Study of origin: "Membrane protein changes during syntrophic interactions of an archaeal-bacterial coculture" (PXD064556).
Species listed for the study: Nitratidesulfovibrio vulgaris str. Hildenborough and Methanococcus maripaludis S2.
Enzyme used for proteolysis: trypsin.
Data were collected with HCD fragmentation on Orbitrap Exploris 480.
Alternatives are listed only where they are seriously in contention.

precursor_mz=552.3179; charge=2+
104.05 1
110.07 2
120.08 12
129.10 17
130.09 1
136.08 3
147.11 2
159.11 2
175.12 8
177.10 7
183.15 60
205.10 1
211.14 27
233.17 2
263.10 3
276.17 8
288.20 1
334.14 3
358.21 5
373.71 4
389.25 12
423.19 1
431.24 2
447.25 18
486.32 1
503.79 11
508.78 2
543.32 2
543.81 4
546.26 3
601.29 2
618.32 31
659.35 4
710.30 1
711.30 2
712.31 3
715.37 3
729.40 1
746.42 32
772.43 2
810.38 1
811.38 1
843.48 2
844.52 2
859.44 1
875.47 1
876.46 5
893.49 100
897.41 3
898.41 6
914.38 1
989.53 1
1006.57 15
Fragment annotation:
y1 +R	175.12
y2 +L	288.20
y3 +T	389.25
y5 +ND	618.32
y6 +K	746.42
y6^2+	373.71
y7 +F	893.49
y7^2+	447.25
y8 +I	1006.57
y8^2+	503.79
b2 +PI	211.14
b3 +F	358.21
b6 +KND	715.37
y5-NH3	601.29
y6-NH3	729.40
y7-H2O	875.47
y7-NH3	876.46
a2	183.15
p-NH3^2+	543.81
int FK	276.17
Imm-F	120.08
Ranked matches:
1. PIFKNDTLR (99%)
Modified residues: none; Error: +7.0 ppm; Share of listed intensity explained: 81%; Protein match: CBS domain-containing protein (MMP1016, Q6LYH5); Termini: one end was not made by the enzyme; Residues whose order the peaks leave open: N5-D6